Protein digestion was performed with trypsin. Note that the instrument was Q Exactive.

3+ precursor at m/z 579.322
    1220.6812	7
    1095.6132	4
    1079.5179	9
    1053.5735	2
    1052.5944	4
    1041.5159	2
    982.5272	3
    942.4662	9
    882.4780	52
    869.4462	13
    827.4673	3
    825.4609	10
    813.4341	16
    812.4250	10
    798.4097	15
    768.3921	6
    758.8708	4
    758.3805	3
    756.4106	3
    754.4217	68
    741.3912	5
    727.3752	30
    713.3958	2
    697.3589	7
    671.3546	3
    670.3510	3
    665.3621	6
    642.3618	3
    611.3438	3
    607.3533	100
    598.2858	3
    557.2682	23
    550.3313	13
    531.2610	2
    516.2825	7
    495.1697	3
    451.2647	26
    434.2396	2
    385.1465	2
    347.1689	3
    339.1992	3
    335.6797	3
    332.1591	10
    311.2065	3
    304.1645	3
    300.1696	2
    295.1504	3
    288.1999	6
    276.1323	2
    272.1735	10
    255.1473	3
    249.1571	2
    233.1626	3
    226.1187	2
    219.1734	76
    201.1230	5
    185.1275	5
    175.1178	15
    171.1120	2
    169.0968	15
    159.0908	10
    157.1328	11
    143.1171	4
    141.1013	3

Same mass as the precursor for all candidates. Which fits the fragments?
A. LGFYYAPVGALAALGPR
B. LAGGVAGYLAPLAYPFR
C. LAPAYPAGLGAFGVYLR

C = LAPAYPAGLGAFGVYLR.

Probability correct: 0.99
Peaks accounted for:
141.1013,internal AP-CO
143.1171,internal GL-CO
157.1328,a2
169.0968,internal AP
171.1120,internal GL
175.1178,y1
185.1275,b2
226.1187,internal PAG
276.1323,internal GAF
288.1999,y2
304.1645,internal FGV
332.1591,internal PAY
339.1992,internal PAGL
434.2396,y3-NH3
451.2647,y3
516.2825,b5
550.3313,y4
557.2682,internal PAYPAG
607.3533,y5
713.3958,a8
741.3912,b8
754.4217,y6
825.4609,y7
882.4780,y8
982.5272,b11
1052.5944,y10
1220.6812,y12